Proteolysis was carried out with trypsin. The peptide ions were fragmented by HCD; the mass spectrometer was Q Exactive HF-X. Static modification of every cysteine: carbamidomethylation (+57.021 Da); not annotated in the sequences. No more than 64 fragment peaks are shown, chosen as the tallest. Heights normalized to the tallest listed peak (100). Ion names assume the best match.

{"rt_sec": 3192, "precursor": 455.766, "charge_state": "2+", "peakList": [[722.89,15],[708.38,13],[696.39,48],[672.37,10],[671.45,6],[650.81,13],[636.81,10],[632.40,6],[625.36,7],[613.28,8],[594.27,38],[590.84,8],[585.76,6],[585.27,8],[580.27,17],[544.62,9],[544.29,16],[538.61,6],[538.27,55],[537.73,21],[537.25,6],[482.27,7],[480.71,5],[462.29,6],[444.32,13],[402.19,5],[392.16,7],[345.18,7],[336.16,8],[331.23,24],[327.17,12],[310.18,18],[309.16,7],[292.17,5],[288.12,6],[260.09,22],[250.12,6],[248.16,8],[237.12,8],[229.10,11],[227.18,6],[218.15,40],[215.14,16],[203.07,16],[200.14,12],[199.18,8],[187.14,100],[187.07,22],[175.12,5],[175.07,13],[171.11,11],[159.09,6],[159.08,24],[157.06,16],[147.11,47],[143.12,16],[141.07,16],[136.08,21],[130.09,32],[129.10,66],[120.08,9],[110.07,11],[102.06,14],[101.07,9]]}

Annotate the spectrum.
147.11: y1 +K
248.16: y2 +T
462.29: y4 +TL
625.36: y5 +Y
696.39: y6 +A
215.14: b2 +TI
129.10: y1-H2O
130.09: y1-NH3
187.14: a2
336.16: int. AYT
136.08: immonium Y

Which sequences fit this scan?
TIAYTLTK
P(correct): 0.99

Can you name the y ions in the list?
y1, y2, y4, y5 and y6.

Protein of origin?
Potassium-transporting ATPase alpha chain 2 (Atp12a, Q9Z1W8), residues 786 to 793.

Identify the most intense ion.
The peak at m/z 187.14 belongs to a2, i.e. the first 2 residues (TI), charge 1+, minus CO.

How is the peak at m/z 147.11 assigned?
The ion at m/z 147.11 is y1, corresponding to the last residue (K), charge 1+.